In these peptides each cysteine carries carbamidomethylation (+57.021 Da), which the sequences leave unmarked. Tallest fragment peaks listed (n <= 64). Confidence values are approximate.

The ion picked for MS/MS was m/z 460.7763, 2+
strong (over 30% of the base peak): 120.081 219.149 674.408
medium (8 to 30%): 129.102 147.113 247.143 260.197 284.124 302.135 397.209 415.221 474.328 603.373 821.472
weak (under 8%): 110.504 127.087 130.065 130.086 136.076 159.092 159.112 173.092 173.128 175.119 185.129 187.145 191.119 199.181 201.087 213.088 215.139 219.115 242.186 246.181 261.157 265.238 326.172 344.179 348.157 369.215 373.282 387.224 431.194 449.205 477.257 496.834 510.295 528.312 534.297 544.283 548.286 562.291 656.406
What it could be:
  VFAETLLK: 0.99
Molecular formula: C44H73N9O12
Calculated monoisotopic mass: 919.5379 Da
Error: +0.2 ppm
Matched intensity: 85%
Bonds covered: 7 of 7
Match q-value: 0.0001
From protein: FAS1 domain-containing protein (LOC101265484, A0A3Q7J5H8)
Protein positions: 203-210
Protein's organism: Solanum lycopersicum
Observed mass: 919.538 Da
Peak assignments: 120.081: F immonium; 219.149: a2; 674.408: y6; 302.135: int AET; 821.472: y7; 260.197: y2; 147.113: y1; 129.102: y1-H2O; 415.221: int AETL; 284.124: int AET-H2O; 247.143: b2; 474.328: y4; 603.373: y5; 215.139: int TL; 201.087: int AE; 130.086: y1-NH3; 373.282: y3; 191.119: int FA-CO; 219.115: int FA; 348.157: int FAE; 326.172: int ETL-H2O; 242.186: y2-H2O; 449.205: int FAET; 344.179: int ETL; 173.092: int AE-CO; 187.145: int TL-CO

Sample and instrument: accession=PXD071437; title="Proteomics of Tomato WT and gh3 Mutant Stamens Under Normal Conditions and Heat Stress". Sample species: Solanum lycopersicum. Proteomes of tomato Micro-Tom wild type and gh3 mutant stamens are compared. Stamens from 10 mm buds were sampled under normal conditions and after 5 days of heat stress. The design tests genotype and heat effects. Recorded for this sample: strain: Micro-Tom; material: stamens from 10 mm floral buds. The digestion used trypsin. The peptides were measured on Q Exactive.